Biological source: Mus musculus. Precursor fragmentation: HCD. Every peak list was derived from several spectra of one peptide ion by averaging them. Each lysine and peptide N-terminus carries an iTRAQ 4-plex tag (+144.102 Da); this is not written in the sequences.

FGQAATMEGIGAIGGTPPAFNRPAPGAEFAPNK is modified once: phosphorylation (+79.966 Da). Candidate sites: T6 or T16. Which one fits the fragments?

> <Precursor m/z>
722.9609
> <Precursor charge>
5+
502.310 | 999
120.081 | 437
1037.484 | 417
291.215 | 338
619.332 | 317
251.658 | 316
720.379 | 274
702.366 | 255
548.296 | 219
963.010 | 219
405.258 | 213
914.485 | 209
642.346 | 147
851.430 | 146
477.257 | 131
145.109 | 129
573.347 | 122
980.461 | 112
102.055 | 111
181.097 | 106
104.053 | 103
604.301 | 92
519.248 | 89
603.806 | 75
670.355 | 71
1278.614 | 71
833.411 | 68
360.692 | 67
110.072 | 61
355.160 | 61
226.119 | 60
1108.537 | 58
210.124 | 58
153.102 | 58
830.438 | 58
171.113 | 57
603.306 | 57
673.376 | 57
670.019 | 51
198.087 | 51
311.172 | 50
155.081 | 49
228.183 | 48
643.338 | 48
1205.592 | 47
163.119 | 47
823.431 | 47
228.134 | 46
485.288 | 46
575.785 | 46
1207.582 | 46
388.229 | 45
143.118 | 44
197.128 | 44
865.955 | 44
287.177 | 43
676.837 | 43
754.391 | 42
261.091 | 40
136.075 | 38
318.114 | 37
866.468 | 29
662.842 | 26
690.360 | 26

With the modification at T16, the peptide reads FGQAATMEGIGAIGGT(+79.97)PPAFNRPAPGAEFAPNK. b(6) at 720.379, b(8) at 980.461 and b(9) at 1037.484 will fit T16 but will not fit T6.

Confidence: 99%
Peak labels: 291.215 = y(1) | 405.258 = y(2) | 502.310 = y(3) | 251.658 = y(3)++ | 573.347 = y(4) | 287.177 = y(4)++ | 830.438 = y(14)++ | 865.955 = y(15)++ | 914.485 = y(16)++ | 963.010 = y(17)++ | 642.346 = y(17)+++ | 477.257 = b(3) | 548.296 = b(4) | 619.332 = b(5) | 720.379 = b(6) | 980.461 = b(8) | 1037.484 = b(9) | 1207.582 = b(11) | 388.229 = y(2)-NH3 | 485.288 = y(3)-NH3 | 702.366 = b(6)-H2O | 833.411 = b(7)-H2O | 143.118 = internal-GI-CO | 155.081 = internal-PG | 171.113 = internal-GI | 226.119 = internal-APG | 228.134 = internal-GIG | 261.091 = internal-ME | 318.114 = internal-MEG | 355.160 = internal-PGAE | 102.055 = imm. E | 104.053 = imm. M | 120.081 = imm. F | 145.109 = tag ion | 866.468 = y(15)++ iso1